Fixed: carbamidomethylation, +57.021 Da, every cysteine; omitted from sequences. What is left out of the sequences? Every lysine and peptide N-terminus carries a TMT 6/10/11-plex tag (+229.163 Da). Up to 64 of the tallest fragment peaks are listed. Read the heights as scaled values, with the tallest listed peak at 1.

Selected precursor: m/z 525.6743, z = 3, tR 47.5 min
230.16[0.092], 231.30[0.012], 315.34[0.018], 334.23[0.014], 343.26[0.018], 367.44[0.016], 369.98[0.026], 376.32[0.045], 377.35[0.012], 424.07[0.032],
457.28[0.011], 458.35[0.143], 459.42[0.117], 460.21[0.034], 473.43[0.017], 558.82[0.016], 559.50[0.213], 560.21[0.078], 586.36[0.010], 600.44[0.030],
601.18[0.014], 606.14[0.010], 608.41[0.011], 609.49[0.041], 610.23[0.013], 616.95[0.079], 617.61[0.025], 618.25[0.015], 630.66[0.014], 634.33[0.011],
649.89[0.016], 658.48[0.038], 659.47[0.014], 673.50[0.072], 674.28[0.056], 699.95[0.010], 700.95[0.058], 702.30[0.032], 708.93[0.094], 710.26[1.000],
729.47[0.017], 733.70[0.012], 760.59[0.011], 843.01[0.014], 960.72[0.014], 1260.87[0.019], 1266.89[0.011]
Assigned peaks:
376.32 → y1
377.35 → y1 isotope
424.07 → y3^2
458.35 → b2
559.50 → y6^2
600.44 → b7^2
616.95 → y7^2
658.48 → b4
659.47 → b4 isotope
729.47 → b5
Call: LDAEALKK
Confidence: very strong
Runners-up: none
Elemental formula: C63[13C]12H130N13[15N]3O19
Precursor error: -0.1 ppm
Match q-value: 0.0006
Observed mass: 1574.001 Da
Order not fixed by the main ion series: A3-E4, L6-K7

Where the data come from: Sample species: Pelagomonas calceolata. Cell pellets lysed, proteins reduced, alkylated, trypsin digested, C18 desalted, TMT10plex labelled with pooled reference channels, five sets fractionated by high-pH C18 and analysed on an LTQ Orbitrap Velos. Recorded for this sample: strain: CCMP1756; material: cells; medium: Aquil synthetic seawater; mixed conditions: iron replete, deplete and resupply at high and low light, day and night, plus pooled reference; fraction: 4. Digestion: trypsin. The mass spectrometer used was LTQ Orbitrap Velos, with CID as the fragmentation method. The fragment scans are low resolution (about ±0.5 m/z).